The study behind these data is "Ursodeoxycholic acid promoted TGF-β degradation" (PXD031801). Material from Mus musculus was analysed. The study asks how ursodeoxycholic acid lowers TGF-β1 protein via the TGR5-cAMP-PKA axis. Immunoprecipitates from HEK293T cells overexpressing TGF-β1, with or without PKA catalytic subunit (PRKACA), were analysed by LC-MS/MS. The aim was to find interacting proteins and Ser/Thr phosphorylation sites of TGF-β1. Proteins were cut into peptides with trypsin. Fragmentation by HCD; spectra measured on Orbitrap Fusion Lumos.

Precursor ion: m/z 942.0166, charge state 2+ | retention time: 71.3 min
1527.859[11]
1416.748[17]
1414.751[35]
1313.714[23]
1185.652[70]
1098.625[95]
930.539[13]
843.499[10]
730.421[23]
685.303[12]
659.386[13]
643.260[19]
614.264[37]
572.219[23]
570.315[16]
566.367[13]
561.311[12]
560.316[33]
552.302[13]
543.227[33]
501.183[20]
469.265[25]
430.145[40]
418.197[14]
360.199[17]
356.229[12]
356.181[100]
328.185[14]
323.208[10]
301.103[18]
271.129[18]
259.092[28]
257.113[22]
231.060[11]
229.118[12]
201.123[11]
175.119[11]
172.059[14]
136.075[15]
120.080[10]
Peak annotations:
175.119 → y1 +R
360.199 → y3 +GQ
560.316 → y5 +SL
659.386 → y6 +V
730.421 → y7 +A
843.499 → y8 +L
930.539 → y9 +S
1098.625 → y11 +PA
1185.652 → y12 +S
1313.714 → y13 +Q
1414.751 → y14 +T
1527.859 → y15 +L
257.113 → b2 +(+27.99)-DI
356.181 → b3 +V
469.265 → b4 +L
570.315 → b5 +T
552.302 → b5-18
229.118 → a2
328.185 → a3
201.123 → int(SL)
Call: (+27.99)-DIVLTQSPASLAVSLGQR [85%]
Modifications: formylation on the N-terminus | Elemental formula: C81H139N23O28 | Theoretical neutral mass: 1882.0160 Da | Bond coverage: 13 of 17